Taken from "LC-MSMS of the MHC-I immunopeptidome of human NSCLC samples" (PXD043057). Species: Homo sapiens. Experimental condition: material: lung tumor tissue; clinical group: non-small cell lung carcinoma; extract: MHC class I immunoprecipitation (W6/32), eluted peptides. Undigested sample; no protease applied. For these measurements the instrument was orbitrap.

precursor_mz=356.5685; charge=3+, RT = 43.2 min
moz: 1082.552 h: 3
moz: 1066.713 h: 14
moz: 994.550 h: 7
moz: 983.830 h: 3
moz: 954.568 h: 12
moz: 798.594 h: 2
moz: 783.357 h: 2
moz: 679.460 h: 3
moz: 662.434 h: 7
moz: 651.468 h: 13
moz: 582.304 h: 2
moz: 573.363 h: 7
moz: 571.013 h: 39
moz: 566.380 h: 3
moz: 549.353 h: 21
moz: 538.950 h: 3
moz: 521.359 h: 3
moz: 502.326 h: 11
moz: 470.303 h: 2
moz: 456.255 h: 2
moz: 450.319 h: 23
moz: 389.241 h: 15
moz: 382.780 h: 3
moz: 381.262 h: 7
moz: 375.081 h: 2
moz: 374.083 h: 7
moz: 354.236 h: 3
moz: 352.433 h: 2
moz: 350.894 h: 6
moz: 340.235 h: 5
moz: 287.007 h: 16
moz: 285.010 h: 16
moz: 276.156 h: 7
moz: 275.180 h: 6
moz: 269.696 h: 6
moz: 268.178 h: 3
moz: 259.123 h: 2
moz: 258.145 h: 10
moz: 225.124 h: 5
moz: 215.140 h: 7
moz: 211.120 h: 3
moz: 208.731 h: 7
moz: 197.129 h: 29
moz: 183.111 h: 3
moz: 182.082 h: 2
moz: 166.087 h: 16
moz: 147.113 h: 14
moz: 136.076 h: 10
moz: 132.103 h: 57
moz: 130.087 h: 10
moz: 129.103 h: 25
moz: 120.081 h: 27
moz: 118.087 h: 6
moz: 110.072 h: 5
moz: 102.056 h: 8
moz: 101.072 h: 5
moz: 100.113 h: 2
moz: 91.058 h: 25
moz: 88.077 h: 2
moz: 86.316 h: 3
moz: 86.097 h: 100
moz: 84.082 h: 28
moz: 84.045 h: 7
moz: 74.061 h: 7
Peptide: KRLPALLEK (0.99)
Modified residues: none | Mass error: -2.4 ppm | Backbone bonds with an ion: 6 of 8 | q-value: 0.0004 | Order taken from the database: R2-P4
Matched peaks: {"y1": 147.11, "y1^2+": 74.06, "y2": 276.16, "y3": 389.24, "y4": 502.33, "y5": 573.36, "y8^2+": 470.30, "b5": 566.38, "b6": 679.46, "b6^2+": 340.24, "y1-18": 129.10, "y1-17": 130.09, "y2-18": 258.15, "b2-17": 268.18, "b3-17": 381.26, "b5-17": 549.35, "b5-17^2+": 275.18, "b6-17": 662.43, "a6": 651.47, "parent-17^3+": 350.89, "E-18 immonium": 84.05, "K-17 immonium": 84.08, "L/I immonium": 86.10, "E immonium": 102.06}